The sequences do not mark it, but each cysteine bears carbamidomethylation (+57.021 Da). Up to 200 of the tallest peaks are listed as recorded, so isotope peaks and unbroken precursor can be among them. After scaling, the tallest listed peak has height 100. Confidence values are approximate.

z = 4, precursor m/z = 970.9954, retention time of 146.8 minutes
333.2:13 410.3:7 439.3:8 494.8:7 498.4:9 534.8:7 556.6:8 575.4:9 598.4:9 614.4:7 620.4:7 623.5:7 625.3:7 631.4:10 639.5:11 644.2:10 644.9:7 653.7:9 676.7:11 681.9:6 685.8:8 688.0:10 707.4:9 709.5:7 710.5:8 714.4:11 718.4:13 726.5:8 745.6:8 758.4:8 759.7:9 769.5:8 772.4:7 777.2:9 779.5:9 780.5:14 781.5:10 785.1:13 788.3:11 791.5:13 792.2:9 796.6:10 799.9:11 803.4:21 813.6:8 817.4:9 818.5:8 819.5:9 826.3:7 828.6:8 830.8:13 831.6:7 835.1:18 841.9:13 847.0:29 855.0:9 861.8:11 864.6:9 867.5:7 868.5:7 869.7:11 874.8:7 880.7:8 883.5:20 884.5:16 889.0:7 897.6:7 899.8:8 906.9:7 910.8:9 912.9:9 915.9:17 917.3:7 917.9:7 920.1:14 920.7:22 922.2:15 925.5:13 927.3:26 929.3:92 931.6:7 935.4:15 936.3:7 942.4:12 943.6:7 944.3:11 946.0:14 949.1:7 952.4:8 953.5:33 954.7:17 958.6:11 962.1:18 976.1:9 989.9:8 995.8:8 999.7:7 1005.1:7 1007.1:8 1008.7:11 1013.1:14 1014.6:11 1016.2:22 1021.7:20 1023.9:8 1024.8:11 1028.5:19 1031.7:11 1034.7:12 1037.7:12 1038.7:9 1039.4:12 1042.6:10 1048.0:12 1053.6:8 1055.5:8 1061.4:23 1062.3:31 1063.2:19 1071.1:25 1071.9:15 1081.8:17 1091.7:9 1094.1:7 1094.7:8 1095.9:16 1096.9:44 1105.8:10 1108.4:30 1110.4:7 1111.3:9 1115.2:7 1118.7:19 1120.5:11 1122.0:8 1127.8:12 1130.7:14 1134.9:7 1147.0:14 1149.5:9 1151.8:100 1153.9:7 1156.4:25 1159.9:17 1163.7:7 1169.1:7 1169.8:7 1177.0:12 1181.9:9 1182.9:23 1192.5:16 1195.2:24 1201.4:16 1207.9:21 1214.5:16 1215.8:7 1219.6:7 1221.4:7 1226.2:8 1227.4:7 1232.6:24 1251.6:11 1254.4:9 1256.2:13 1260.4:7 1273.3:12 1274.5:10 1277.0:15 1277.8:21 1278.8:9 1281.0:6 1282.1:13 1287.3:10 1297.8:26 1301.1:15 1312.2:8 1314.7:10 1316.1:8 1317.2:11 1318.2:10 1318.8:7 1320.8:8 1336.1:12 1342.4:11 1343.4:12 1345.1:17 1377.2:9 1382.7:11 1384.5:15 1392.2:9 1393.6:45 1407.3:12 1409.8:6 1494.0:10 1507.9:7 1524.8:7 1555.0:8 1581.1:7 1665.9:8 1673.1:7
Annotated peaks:
1149.5,y_10
1034.7,y_18²⁺
1108.4,y_19²⁺ +F
1151.8,y_20²⁺ +S
1251.6,y_22²⁺ +SI
1287.3,y_23²⁺ +A
1393.6,y_25²⁺ +PD
929.3,y_25³⁺
718.4,b_7
1096.9,b_10 +K[+8.0142]EI
1021.7,b_19²⁺
1130.7,b_21²⁺ +FA
Proposed peptide: AFAEEAVK[+8.0142]EIPDASISFEVFADDLETMEK[+8.0142]EAAILK[+8.0142] - probable, 90%
PTMs: a heavy SILAC label on K8, a heavy SILAC label on K29 and a heavy SILAC label on K35; Matched intensity: 16%; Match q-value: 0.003; Taxon: Staphylococcus aureus; Precursor neutral mass: 3879.952 Da; Order not fixed by the main ion series: A1-V7, K8-I10, P11-D12, S14-I15, E18-V19, F20-A21, D22-E25, T26-K35

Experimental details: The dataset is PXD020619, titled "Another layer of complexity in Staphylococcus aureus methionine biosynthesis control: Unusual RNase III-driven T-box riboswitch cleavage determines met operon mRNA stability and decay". The biological source of the sample is Staphylococcus aureus subsp. aureus str. Newman. The protease here was trypsin. Fragmentation: CID. Low-resolution MS/MS; allow 0.5 m/z on fragment masses.